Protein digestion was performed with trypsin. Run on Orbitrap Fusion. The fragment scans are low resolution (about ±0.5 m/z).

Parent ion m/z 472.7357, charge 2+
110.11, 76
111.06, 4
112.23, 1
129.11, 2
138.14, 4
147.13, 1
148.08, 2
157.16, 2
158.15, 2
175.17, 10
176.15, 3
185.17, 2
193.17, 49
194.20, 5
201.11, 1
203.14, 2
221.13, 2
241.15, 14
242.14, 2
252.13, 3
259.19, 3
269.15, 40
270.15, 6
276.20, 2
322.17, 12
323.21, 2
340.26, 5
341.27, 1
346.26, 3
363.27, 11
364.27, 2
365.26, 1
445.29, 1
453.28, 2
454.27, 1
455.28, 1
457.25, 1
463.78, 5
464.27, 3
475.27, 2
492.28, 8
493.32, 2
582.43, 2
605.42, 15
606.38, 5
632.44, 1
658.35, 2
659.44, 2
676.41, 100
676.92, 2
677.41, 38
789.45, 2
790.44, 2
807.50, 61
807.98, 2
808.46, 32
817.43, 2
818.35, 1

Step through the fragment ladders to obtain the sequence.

Precursor: m/z 472.7357; charge: 2+; neutral mass: 943.457 Da.

Start at 19.018 (water plus a proton) and follow the y series from the C-terminus:
y1 175.17: +156.15 = R
y3 363.27: +188.10 = perhaps G + M, or S + T (order unknown)
y4 492.28: +129.01 = E
y5 605.42: +113.14 = L/I
y6 676.41: +70.99 = A
y7 807.50: +131.09 = M
Last y -> MH+ (whole peptide): 136.96 = H

For the b series, read from the N-terminus and start from a proton (1.007):
b2 269.15: +268.14 = perhaps H + M (order unknown)
b3 340.26: +71.11 = A
b4 453.28: +113.02 = L/I

Result: HMALE(188.10 Da)R, incomplete where a mass is shown. Mass does not tell L from I, so L stands for either.

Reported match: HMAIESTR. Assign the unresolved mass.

188.10 = ST (calculated 188.080)
Calculated mass 943.455 Da; observed 943.457 Da.

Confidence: almost certain, 99%
Interpreted peaks: 175.17: y1 +R, 363.27: y3 +ST, 492.28: y4 +E, 605.42: y5 +I, 676.41: y6 +A, 807.50: y7 +M, 269.15: b2 +HM, 340.26: b3 +A, 453.28: b4 +I, 158.15: y1-NH3, 259.19: y2-NH3, 346.26: y3-NH3, 659.44: y6-NH3, 252.13: b2-NH3, 322.17: b3-H2O, 241.15: a2, 463.78: precursor-H2O²⁺, 364.27: y3 13C, 493.32: y4 13C, 606.38: y5 13C